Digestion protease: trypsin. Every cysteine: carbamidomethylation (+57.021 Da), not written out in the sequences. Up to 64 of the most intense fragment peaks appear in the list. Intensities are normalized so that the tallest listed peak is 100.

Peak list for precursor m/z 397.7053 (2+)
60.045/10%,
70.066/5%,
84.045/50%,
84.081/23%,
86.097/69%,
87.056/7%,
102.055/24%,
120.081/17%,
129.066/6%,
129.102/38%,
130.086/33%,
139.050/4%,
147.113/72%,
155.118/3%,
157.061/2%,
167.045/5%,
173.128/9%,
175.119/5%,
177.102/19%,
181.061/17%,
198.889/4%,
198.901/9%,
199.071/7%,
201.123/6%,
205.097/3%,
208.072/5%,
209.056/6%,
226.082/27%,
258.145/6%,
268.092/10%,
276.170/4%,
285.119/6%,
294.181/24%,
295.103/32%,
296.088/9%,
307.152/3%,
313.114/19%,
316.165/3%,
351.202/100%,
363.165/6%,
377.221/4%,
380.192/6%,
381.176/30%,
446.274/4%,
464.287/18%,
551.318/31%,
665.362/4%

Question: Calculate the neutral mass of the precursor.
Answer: 793.396 Da, which is the difference m/z − 1.00728 multiplied by 2.

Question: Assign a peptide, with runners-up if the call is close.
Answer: ENSLGFK
Certainty: 99%

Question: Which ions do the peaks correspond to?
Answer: 147.113 (y1+ +K) | 294.181 (y2+ +F) | 351.202 (y3+ +G) | 464.287 (y4+ +L) | 551.318 (y5+ +S) | 665.362 (y6+ +N) | 129.102 (y1-H2O+) | 130.086 (y1-NH3+) | 276.170 (y2-H2O+) | 446.274 (y4-H2O+) | 226.082 (b2-H2O+) | 313.114 (b3-H2O+) | 102.055 (a1+) | 173.128 (int SL-CO) | 177.102 (int GF-CO) | 201.123 (int SL) | 205.097 (int GF) | 258.145 (int SLG) | 60.045 (S immonium) | 84.045 (E-H2O immonium) | 84.081 (K-NH3 immonium) | 86.097 (L/I immonium) | 87.056 (N immonium) | 120.081 (F immonium)

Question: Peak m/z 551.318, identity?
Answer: The ion y5+ gives the peak at m/z 551.318; it corresponds to the last 5 residues (SLGFK), charge 1+.